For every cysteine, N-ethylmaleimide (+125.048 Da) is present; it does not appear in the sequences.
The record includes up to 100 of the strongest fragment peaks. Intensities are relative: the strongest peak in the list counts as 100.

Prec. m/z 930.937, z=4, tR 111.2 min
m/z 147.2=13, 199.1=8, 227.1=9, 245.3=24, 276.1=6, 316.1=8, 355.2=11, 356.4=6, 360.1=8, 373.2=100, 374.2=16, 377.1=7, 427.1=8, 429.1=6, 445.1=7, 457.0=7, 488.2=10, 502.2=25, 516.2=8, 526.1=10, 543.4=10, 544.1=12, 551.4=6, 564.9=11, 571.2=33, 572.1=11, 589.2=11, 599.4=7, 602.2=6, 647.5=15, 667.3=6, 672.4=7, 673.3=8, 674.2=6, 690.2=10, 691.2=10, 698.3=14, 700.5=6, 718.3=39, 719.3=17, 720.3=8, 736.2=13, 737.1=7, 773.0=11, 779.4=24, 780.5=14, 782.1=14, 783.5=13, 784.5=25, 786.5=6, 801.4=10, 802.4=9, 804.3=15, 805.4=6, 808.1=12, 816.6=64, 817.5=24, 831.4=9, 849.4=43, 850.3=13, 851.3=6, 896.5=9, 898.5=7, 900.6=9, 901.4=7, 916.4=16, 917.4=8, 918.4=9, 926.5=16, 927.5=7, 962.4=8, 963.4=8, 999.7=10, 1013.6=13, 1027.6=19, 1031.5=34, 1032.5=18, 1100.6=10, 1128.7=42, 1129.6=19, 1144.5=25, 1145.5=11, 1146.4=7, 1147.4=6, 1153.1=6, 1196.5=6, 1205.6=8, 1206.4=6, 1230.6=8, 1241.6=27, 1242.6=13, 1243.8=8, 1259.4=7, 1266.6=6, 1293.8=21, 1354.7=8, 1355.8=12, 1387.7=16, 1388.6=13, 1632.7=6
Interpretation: CSEGSFLLTTFPRPVTVEPM(ox)DQLDDEEGLPEK
Estimated probability: 99%
Also possible: n/a
Elemental formula: C162H250N38O58S2
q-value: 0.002
Measured neutral mass: 3719.719 Da
Peak labels:
147.2: y1
276.1: y2
316.1: b2
355.2: y3-H2O
373.2: y3
374.2: y3 iso1
427.1: b3-H2O
445.1: b3
502.2: b4
516.2: y9²⁺
543.4: y5
571.2: b5-H2O
572.1: b5-H2O iso1
589.2: b5
672.4: y6
718.3: b6-H2O
719.3: b6-H2O iso1
736.2: b6
737.1: b6 iso1
801.4: y7
804.3: y21³⁺
816.6: y14²⁺
831.4: b7-H2O or b14²⁺
849.4: b7
850.3: b7 iso1
898.5: y8-H2O
916.4: y8
917.4: y8 iso1
926.5: prec-H2O⁴⁺
962.4: b8
1031.5: y9
1032.5: y9 iso1
1144.5: y10
1145.5: y10 iso1
1196.5: y21-H2O²⁺
1205.6: y21²⁺
1387.7: y12
1388.6: y12 iso1

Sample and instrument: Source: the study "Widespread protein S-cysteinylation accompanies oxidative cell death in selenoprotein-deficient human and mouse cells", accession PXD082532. Species in the dataset: Homo sapiens and Mus musculus. The enzyme used for digestion was trypsin. Instrument used: Orbitrap Fusion Lumos. Fragmentation used: HCD. Expect fragment mass errors of up to 0.5 m/z.